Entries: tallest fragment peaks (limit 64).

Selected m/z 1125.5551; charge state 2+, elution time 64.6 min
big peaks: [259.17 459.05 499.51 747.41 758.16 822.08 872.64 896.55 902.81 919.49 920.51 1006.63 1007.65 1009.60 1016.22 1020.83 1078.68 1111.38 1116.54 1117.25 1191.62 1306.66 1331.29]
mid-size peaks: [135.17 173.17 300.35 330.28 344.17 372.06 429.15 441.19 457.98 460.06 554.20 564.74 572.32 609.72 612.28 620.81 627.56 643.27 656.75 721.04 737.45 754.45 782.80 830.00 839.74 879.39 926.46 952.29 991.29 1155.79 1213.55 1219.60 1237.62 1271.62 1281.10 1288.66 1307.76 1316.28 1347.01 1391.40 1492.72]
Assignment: SIEELADWDGQSPPIISHQK, 0.99
Calculated monoisotopic mass: 2249.0964 Da
Precursor error: -0.3 ppm
Matched intensity: 42%
Backbone bonds with an ion: 11 of 19
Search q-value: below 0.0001
Protein: Dihydropyrimidine dehydrogenase [NADP(+)] (Dpyd, Q8CHR6)
Neutral mass: 2249.096 Da
Residues the ladder does not order: S1-E3, G10-Q11, P13-I15, S17-K20
Assigned peaks: 173.17 a2+, 330.28 b3+, 441.19 b4-H2O+, 459.05 b4+, 499.51 y4+, 554.20 b5-H2O+, 572.32 b5+, 612.28 y5+, 643.27 b6+, 758.16 b7+, 839.74 y15++, 896.55 y16++, 919.49 y8+, 920.51 y8+ isotope, 926.46 b8-H2O+, 1006.63 y9+, 1007.65 y9+ isotope, 1191.62 y11+, 1288.66 y12-H2O+, 1306.66 y12+, 1307.76 y12+ isotope, 1492.72 y13+

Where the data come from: The material is from Mus musculus. Sample conditions: strain: C57BL/6; material: jejunum enterocytes. The proteins were cleaved with trypsin. Fragmented by HCD. Low-resolution MS/MS; allow 0.5 m/z on fragment masses.